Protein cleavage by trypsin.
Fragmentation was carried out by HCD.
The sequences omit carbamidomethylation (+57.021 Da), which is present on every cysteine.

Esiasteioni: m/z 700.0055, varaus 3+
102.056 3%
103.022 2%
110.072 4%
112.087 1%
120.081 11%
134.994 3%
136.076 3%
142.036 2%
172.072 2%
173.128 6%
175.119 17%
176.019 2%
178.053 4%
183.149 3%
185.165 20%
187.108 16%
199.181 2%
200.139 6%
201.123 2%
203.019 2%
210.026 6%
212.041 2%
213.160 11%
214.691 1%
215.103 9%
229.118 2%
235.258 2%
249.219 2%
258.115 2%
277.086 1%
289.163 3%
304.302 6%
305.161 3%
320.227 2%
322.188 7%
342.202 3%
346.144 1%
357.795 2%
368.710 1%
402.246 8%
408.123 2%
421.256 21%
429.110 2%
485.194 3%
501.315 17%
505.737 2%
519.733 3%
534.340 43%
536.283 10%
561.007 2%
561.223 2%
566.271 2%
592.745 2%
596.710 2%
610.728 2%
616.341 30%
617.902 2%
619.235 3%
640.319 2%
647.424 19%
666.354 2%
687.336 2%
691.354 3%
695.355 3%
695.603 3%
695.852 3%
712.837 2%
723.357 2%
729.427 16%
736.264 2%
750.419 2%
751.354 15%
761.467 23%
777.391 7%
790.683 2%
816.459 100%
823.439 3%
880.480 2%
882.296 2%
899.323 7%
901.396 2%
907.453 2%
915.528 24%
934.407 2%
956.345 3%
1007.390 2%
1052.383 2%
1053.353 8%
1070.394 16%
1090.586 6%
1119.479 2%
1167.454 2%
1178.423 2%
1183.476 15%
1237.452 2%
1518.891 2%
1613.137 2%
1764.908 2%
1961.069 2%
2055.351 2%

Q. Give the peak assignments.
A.
  175.119 y1 +R
  289.163 y2 +N
  402.246 y3 +L
  501.315 y4 +V
  616.341 y5 +D
  729.427 y6 +L
  816.459 y7 +S
  915.528 y8 +V
  215.103 b2 +DV
  346.144 b3 +M
  736.264 b6 +M[Oxidation]EN
  899.323 b7 +Y
  956.345 b8 +G
  1070.394 b9 +N
  1183.476 b10 +L
  882.296 b7-NH3
  1052.383 b9-H2O
  1119.479 b10-CH4SO
  187.108 a2
  172.072 int(GN)
  173.128 int(SL-CO)
  185.165 int(LV-CO)
  201.123 int(SL)
  213.160 int(LV)
  229.118 int(LD)
  277.086 int(M[Oxidation]E)
  408.123 int(MM[Oxidation]E)
  102.056 immonium E
  112.087 immonium R-NH3
  136.076 immonium Y

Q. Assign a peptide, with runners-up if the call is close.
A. DVMM[Oxidation]ENYGNLVSLDVLNR
Confidence: 0.95

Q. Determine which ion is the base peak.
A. At m/z 816.459: y7, corresponding to the last 7 residues (SLDVLNR), charge 1+.